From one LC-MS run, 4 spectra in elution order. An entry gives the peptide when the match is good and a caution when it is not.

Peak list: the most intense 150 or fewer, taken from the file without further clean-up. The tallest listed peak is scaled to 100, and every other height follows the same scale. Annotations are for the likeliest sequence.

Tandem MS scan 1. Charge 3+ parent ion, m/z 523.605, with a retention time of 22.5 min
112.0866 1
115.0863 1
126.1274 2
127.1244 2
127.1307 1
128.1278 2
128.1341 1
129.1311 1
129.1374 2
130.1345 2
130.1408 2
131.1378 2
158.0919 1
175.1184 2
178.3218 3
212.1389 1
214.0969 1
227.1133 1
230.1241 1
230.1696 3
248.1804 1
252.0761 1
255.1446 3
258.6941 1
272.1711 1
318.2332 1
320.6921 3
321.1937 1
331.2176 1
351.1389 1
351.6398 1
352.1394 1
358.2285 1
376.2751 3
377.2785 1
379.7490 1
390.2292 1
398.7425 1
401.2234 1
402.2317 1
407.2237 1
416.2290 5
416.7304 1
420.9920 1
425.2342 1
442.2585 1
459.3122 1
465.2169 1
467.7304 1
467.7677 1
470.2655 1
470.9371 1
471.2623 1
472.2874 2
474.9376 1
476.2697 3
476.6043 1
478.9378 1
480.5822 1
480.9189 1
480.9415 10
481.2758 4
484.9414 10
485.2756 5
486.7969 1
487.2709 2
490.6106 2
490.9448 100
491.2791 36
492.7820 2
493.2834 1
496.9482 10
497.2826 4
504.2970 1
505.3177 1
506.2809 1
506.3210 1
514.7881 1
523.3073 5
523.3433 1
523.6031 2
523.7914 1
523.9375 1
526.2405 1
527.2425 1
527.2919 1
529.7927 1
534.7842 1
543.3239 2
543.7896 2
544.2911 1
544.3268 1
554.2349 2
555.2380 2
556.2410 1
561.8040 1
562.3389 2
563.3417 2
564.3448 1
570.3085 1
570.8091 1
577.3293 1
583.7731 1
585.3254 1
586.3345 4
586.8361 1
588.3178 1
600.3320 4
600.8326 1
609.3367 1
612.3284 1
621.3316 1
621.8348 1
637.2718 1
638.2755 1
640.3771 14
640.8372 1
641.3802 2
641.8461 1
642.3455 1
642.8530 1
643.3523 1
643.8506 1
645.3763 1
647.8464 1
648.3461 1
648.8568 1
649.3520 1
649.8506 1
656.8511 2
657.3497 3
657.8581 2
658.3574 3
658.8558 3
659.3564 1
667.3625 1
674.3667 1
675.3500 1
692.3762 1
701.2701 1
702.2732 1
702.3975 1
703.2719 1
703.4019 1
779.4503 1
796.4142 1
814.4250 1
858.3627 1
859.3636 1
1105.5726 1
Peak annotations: 175.12 [y1] | 272.17 [y2] | 472.29 [y4] | 543.32 [y5] | 640.38 [y6] | 320.69 [y6^2] | 398.74 [y7^2] | 442.26 [y8^2] | 492.78 [y9^2] | 331.22 [b1] | 465.22 [b6^2] | 158.09 [y1-NH3] | 255.14 [y2-NH3] | 779.45 [y7-NH3] | 390.23 [y7-NH3^2] | 527.29 [y10-H2O^2] | 487.27 [b3-H3PO4] | 588.32 [b4-H3PO4] | 675.35 [b5-H3PO4] | 416.23 [b6-H3PO4^2] | 543.79 [b9-H3PO4^2] | 583.77 [b9-H2O^2] | 600.33 [b10-H3PO4^2] | 648.86 [b11-H3PO4^2] | 490.94 [p-H3PO4^3] | 523.60 [p^3] | 112.09 [immonium R-NH3] | 230.17 [whole tag] | 126.13 [tag reporter] | 127.12 [tag reporter] | 127.13 [tag reporter] | 128.13 [tag reporter] | 128.13 [tag reporter] | 129.13 [tag reporter] | 129.14 [tag reporter] | 130.13 [tag reporter] | 130.14 [tag reporter] | 131.14 [tag reporter] | 321.19 [y6^2 iso1] | 416.73 [b6-H3PO4^2 iso1] | 491.28 [p-H3PO4^3 iso1] | 493.28 [y9^2 iso1] | 523.94 [p^3 iso1] | 544.29 [b9-H3PO4^2 iso1] | 544.33 [y5 iso1] | 600.83 [b10-H3PO4^2 iso1] | 641.38 [y6 iso1]
ID: [TMT6plex]-TS[Phospho]STSRPASLPR
Confidence: doubtful
Alternatives: [TMT6plex]-T[Phospho]SSTSRPASLPR [doubtful]; [TMT6plex]-TSS[Phospho]TSRPASLPR [doubtful]
The fragments leave the site open.

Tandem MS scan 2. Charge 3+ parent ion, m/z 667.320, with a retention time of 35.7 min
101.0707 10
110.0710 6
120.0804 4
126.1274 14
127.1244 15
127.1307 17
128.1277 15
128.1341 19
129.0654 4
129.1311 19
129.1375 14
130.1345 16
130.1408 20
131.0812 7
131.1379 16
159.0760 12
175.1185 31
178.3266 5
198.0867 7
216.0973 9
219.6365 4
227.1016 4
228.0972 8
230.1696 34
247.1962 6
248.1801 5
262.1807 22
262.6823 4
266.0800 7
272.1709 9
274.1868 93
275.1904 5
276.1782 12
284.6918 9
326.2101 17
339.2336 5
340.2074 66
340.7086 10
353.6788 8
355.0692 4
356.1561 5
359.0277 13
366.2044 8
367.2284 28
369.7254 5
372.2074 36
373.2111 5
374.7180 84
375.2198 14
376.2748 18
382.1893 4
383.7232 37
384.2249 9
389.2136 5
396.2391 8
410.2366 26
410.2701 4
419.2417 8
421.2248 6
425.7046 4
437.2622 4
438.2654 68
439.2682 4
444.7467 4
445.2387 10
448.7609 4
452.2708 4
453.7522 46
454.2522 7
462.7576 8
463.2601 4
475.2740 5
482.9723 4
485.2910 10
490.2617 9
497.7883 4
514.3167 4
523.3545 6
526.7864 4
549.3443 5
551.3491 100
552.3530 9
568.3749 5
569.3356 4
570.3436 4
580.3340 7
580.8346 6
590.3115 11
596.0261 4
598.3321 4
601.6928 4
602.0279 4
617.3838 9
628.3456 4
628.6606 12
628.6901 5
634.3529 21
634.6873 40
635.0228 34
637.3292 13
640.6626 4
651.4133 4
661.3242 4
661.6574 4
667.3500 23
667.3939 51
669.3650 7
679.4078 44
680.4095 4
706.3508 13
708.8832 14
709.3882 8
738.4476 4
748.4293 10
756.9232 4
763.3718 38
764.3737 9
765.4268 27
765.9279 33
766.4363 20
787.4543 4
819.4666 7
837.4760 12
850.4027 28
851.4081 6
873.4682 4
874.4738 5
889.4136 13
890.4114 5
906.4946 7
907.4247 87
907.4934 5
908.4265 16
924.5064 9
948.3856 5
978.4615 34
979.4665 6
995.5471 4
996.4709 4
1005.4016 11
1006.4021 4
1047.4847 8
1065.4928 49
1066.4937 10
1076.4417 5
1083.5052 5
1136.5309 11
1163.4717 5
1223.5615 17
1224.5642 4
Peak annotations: 175.12 [y1] | 274.19 [y2] | 389.21 [y3] | 490.26 [y4] | 637.33 [y5] | 948.39 [y8] | 1005.40 [y9] | 1076.44 [y10] | 1163.47 [y11] | 367.23 [b1] | 438.27 [b2] | 219.64 [b2^2] | 551.35 [b3] | 276.18 [b3^2] | 679.41 [b4] | 340.21 [b4^2] | 383.72 [b5^2] | 837.48 [b6] | 419.24 [b6^2] | 924.51 [b7] | 462.76 [b7^2] | 995.55 [b8] | 526.79 [b9^2] | 706.35 [y6-H3PO4] | 353.68 [y6-H3PO4^2] | 763.37 [y7-H3PO4] | 382.19 [y7-H3PO4^2] | 850.40 [y8-H3PO4] | 425.70 [y8-H3PO4^2] | 907.42 [y9-H3PO4] | 978.46 [y10-H3PO4] | 1065.49 [y11-H3PO4] | 1136.53 [y12-H3PO4] | 1223.56 [y13-H3PO4] | 748.43 [b5-H2O] | 374.72 [b5-H2O^2] | 819.47 [b6-H2O] | 410.24 [b6-H2O^2] | 906.49 [b7-H2O] | 453.75 [b7-H2O^2] | 339.23 [a1] | 410.27 [a2] | 523.35 [a3] | 651.41 [a4] | 129.07 [int. AG] | 131.08 [int. SA-CO] | 159.08 [int. SA] | 198.09 [int. QS-H2O] | 216.10 [int. QS] | 101.07 [immonium Q] | 110.07 [immonium H] | 120.08 [immonium F] | 230.17 [whole tag] | 126.13 [tag reporter] | 127.12 [tag reporter] | 127.13 [tag reporter] | 128.13 [tag reporter] | 128.13 [tag reporter] | 129.13 [tag reporter] | 129.14 [tag reporter] | 130.13 [tag reporter] | 130.14 [tag reporter] | 131.14 [tag reporter] | 275.19 [y2 iso1] | 340.71 [b4^2 iso1] | 375.22 [b5-H2O^2 iso1] | 384.22 [b5^2 iso1] | 439.27 [b2 iso1] | 454.25 [b7-H2O^2 iso1] | 463.26 [b7^2 iso1] | 552.35 [b3 iso1] | 680.41 [b4 iso1] | 764.37 [y7-H3PO4 iso1] | 851.41 [y8-H3PO4 iso1] | 907.49 [b7-H2O iso1] | 908.43 [y9-H3PO4 iso1] | 979.47 [y10-H3PO4 iso1] | 1006.40 [y9 iso1] | 1066.49 [y11-H3PO4 iso1] | 1224.56 [y13-H3PO4 iso1]
ID: [TMT6plex]-HALQSASAGSGS[Phospho]FTDVR
Confidence: confident

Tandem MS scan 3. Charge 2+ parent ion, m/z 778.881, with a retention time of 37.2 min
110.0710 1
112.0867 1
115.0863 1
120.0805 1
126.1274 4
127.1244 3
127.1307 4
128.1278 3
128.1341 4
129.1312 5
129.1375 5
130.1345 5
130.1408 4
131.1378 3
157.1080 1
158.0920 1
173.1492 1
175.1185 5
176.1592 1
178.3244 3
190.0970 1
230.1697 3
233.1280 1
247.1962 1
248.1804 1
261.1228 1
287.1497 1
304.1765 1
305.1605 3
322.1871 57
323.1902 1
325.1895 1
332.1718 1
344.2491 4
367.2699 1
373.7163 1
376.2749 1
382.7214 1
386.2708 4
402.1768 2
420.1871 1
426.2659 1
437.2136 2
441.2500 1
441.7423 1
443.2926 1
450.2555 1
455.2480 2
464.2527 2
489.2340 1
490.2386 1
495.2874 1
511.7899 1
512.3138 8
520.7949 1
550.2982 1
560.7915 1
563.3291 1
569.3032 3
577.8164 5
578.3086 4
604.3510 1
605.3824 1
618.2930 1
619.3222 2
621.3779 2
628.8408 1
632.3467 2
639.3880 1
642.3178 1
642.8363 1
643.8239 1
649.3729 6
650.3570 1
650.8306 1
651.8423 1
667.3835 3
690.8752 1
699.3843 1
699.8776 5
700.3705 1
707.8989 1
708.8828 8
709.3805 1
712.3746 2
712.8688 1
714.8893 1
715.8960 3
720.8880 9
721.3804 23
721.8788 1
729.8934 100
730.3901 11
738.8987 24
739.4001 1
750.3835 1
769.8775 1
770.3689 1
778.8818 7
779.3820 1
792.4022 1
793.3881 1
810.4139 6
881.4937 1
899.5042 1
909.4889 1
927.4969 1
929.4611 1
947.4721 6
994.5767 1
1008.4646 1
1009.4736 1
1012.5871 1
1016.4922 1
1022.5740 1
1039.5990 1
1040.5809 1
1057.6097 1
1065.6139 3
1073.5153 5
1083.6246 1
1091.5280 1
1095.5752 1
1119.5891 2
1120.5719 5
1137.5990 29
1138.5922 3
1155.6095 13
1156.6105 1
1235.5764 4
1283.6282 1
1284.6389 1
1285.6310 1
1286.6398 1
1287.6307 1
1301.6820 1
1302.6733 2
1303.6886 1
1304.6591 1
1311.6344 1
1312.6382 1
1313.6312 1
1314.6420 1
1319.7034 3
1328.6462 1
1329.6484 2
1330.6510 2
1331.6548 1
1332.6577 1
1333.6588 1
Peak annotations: 175.12 [y1] | 322.19 [y2] | 437.21 [y3] | 550.30 [y4] | 810.41 [y6] | 947.47 [y7] | 386.27 [b1] | 443.29 [b2] | 1235.58 [b8] | 618.29 [b8^2] | 157.11 [y1-H2O] | 158.09 [y1-NH3] | 304.18 [y2-H2O] | 305.16 [y2-NH3] | 420.19 [y3-NH3] | 792.40 [y6-H2O] | 793.39 [y6-NH3] | 929.46 [y7-H2O] | 1016.49 [y8-H3PO4] | 1073.52 [y9-H3PO4] | 426.27 [b2-NH3] | 512.31 [b3-H3PO4] | 649.37 [b4-H3PO4] | 373.72 [b5-H3PO4^2] | 909.49 [b6-H3PO4] | 455.25 [b6-H3PO4^2] | 1022.57 [b7-H3PO4] | 511.79 [b7-H3PO4^2] | 1137.60 [b8-H3PO4] | 569.30 [b8-H3PO4^2] | 642.84 [b9-H3PO4^2] | 729.89 [p-H3PO4^2] | 769.88 [p-H2O^2] | 770.37 [p-NH3^2] | 778.88 [p^2] | 233.13 [int. PY-CO] | 261.12 [int. PY] | 489.23 [int. PYID] | 110.07 [immonium H] | 112.09 [immonium R-NH3] | 120.08 [immonium F] | 230.17 [whole tag] | 126.13 [tag reporter] | 127.12 [tag reporter] | 127.13 [tag reporter] | 128.13 [tag reporter] | 128.13 [tag reporter] | 129.13 [tag reporter] | 129.14 [tag reporter] | 130.13 [tag reporter] | 130.14 [tag reporter] | 131.14 [tag reporter] | 323.19 [y2 iso1] | 490.24 [int. PYID iso1] | 730.39 [p-H3PO4^2 iso1] | 779.38 [p^2 iso1]
ID: [TMT6plex]-RGS[Phospho]HPYIDFR
Confidence: confident

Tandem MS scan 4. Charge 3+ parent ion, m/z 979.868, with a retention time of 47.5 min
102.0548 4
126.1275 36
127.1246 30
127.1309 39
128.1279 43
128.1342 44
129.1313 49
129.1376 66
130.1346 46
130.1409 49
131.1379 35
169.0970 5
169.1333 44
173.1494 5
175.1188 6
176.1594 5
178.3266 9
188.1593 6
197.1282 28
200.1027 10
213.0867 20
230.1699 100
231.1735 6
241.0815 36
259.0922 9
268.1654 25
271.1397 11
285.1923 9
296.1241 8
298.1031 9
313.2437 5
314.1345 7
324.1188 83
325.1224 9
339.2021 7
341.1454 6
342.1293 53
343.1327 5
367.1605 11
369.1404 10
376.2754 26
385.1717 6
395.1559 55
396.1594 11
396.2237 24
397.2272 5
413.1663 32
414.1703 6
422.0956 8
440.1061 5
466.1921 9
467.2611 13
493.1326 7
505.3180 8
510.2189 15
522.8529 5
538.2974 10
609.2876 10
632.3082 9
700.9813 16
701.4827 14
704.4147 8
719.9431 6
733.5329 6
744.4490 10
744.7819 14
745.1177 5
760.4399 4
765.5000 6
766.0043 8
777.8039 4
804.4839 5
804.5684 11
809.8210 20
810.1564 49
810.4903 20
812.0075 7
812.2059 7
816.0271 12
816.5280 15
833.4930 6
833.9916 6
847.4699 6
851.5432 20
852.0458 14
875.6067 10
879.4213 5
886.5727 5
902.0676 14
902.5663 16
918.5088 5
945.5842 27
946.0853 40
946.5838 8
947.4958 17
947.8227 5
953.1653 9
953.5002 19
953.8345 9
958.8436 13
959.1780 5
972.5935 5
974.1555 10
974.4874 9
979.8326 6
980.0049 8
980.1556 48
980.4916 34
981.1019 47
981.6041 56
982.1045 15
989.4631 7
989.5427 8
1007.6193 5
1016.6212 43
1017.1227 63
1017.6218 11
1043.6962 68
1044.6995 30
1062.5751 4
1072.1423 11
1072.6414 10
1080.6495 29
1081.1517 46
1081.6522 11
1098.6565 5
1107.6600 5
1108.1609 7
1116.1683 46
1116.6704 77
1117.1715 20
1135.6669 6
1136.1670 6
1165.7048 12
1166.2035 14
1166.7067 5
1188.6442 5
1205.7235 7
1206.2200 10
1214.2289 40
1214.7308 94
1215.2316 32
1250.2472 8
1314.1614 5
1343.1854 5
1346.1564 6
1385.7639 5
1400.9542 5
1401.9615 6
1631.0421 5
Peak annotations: 376.28 [y1] | 733.53 [y2] | 804.57 [y3] | 875.61 [y4] | 1043.70 [y6] | 1400.95 [y7] | 700.98 [y7^2] | 765.50 [y8^2] | 1631.04 [y9] | 816.03 [y9^2] | 851.54 [y10^2] | 902.07 [y11^2] | 945.58 [y12^2] | 1016.62 [y14^2] | 1080.65 [y15^2] | 1116.17 [y16^2] | 1165.70 [y17^2] | 1214.23 [y18^2] | 440.11 [b3] | 972.59 [y13-NH3^2] | 1007.62 [y14-H2O^2] | 1072.14 [y15-NH3^2] | 1107.66 [y16-NH3^2] | 1205.72 [y18-NH3^2] | 241.08 [b2-H3PO4] | 342.13 [b3-H3PO4] | 422.10 [b3-H2O] | 413.17 [b4-H3PO4] | 493.13 [b4-H2O] | 510.22 [b5-H3PO4] | 609.29 [b6-H3PO4] | 879.42 [b9-H3PO4] | 947.50 [b17-H3PO4^2] | 268.17 [int. APV] | 271.14 [int. AQA] | 339.20 [int. APVA] | 396.22 [int. PVAQ] | 467.26 [int. PVAQA] | 538.30 [int. PVAQAA] | 102.05 [immonium E] | 230.17 [whole tag] | 126.13 [tag reporter] | 127.12 [tag reporter] | 127.13 [tag reporter] | 128.13 [tag reporter] | 128.13 [tag reporter] | 129.13 [tag reporter] | 129.14 [tag reporter] | 130.13 [tag reporter] | 130.14 [tag reporter] | 131.14 [tag reporter] | 231.17 [whole tag iso1] | 343.13 [b3-H3PO4 iso1] | 397.23 [int. PVAQ iso1] | 414.17 [b4-H3PO4 iso1] | 701.48 [y7^2 iso1] | 766.00 [y8^2 iso1] | 816.53 [y9^2 iso1] | 852.05 [y10^2 iso1] | 902.57 [y11^2 iso1] | 946.09 [y12^2 iso1] | 946.58 [y12^2 iso2] | 1017.12 [y14^2 iso1] | 1017.62 [y14^2 iso2] | 1044.70 [y6 iso1] | 1072.64 [y15-NH3^2 iso1] | 1081.15 [y15^2 iso1] | 1081.65 [y15^2 iso2] | 1108.16 [y16-NH3^2 iso1] | 1116.67 [y16^2 iso1] | 1117.17 [y16^2 iso2] | 1166.20 [y17^2 iso1] | 1166.71 [y17^2 iso2] | 1206.22 [y18-NH3^2 iso1] | 1214.73 [y18^2 iso1] | 1215.23 [y18^2 iso2] | 1401.96 [y7 iso1]
ID: [Acetyl]-S[Phospho]ETAPVAQAASTATEK[TMT6plex]PAAAK[TMT6plex]K[TMT6plex]
Confidence: leaning
Alternatives: [Acetyl]-SET[Phospho]APVAQAASTATEK[TMT6plex]PAAAK[TMT6plex]K[TMT6plex] [doubtful]
The fragments leave the site open.

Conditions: Material from Mus musculus was analysed. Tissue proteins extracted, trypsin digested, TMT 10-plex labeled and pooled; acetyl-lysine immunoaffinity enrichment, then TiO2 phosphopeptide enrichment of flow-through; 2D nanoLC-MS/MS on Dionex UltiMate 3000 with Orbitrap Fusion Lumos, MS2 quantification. Sample details: strain: C57BL/6J; material: quadriceps muscle; extract: TiO2 phosphopeptide enrichment (acetyl-lysine flow-through); sex: female; mixed groups: young, aged, aged + Corylin, pooled reference. Enzymatic digestion was performed using trypsin. Data acquired on Orbitrap Fusion Lumos.